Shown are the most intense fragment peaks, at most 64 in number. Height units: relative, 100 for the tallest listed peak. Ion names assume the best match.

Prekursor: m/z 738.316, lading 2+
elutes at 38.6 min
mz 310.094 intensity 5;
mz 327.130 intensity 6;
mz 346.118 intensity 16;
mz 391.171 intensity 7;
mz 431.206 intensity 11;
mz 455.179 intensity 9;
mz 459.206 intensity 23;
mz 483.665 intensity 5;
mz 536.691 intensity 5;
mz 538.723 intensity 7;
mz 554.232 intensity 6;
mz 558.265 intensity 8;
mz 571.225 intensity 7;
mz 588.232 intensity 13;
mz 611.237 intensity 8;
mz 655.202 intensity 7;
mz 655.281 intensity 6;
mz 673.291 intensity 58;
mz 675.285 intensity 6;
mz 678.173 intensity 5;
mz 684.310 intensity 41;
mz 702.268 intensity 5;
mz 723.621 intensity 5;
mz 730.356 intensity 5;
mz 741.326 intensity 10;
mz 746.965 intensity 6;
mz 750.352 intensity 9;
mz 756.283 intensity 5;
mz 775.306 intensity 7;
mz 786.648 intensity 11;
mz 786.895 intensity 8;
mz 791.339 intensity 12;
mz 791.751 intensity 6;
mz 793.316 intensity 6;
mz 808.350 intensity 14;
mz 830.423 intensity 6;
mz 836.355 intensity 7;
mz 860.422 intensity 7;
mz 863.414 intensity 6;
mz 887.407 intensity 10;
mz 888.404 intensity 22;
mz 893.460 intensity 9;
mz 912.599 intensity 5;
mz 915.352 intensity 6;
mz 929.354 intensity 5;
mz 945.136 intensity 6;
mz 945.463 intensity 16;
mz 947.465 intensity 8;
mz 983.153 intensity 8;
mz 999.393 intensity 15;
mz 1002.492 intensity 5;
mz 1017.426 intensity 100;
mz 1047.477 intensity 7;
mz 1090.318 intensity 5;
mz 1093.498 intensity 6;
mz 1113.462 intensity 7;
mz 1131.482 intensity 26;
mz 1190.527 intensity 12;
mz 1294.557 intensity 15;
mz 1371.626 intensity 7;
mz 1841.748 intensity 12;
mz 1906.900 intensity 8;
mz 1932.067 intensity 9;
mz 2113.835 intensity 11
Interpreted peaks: 588.232 y4; 1017.426 y8; 346.118 b3 +ESE; 459.206 b4 +L; 684.310 b6 +PQ; 741.326 b7 +G; 888.404 b8 +F; 1131.482 b10 +QD; 1294.557 b11 +Y; 327.130 y2-18; 775.306 y6-17; 999.393 y8-18; 1113.462 b10-18; 431.206 a4; 558.265 internal-PQGFQ; 673.291 internal-PQGFQD
Best match: ESELPQGFQDYY (secure, 99%)
Modified residues: none
Monoisotopic mass: 1474.6252 Da
Explained intensity: 51%
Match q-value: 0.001
Measured neutral mass: 1474.617 Da
Residues the ladder does not order: E1-E3, P5-Q6, Q9-D10

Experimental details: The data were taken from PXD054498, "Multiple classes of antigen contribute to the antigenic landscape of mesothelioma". The specimen is from Homo sapiens. Recorded for this sample: material: pleural effusion cells; clinical group: epithelioid malignant pleural mesothelioma; extract: HLA class I peptides (W6/32 immunoprecipitation). Protease: none. Acquired on Bruker Daltonics timsTOF series.